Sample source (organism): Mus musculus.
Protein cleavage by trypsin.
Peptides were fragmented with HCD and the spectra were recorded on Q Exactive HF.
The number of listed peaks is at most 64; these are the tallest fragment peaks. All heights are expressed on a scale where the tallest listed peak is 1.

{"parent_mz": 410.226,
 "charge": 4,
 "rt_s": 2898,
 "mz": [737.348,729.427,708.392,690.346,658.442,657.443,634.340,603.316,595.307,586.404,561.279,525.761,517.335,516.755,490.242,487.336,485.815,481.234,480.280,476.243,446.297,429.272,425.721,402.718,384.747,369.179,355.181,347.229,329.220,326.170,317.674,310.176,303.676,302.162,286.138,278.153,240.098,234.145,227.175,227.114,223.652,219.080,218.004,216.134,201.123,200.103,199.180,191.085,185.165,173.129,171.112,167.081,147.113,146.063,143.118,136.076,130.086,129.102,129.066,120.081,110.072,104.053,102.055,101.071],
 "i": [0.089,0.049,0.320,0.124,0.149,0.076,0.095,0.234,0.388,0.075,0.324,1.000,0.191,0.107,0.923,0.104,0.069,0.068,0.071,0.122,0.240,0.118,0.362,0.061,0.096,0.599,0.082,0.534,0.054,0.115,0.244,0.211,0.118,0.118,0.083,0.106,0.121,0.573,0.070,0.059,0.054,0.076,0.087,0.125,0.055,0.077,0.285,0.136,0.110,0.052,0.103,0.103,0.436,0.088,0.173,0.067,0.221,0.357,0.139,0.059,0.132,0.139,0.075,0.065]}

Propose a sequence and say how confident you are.
SRPVGHCLEAAAVLSK
Estimated confidence: 99%

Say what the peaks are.
102.055: imm. E, 110.072: imm. H, 129.102: y1-H2O, 130.086: y1-NH3, 143.118: int AV-CO, 147.113: y1, 171.112: int AV, 173.129: int LS-CO, 201.123: int LS, 216.134: y2-H2O, 223.652: y4^2, 227.114: b2-NH3, 234.145: y2, 317.674: b6^2, 329.220: y3-H2O, 347.229: y3, 369.179: b7^2, 425.721: b8^2, 429.272: y4-NH3, 446.297: y4, 481.234: b9-H2O^2, 490.242: b9^2, 516.755: b10-H2O^2, 517.335: y5, 525.761: b10^2, 561.279: b11^2, 634.340: b6, 737.348: b7

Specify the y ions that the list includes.
y1, y2, y3, y4 and y5.

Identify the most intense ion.
It is b10^2 at m/z 525.761: the first 10 residues (SRPVGHCLEA), charge 2+.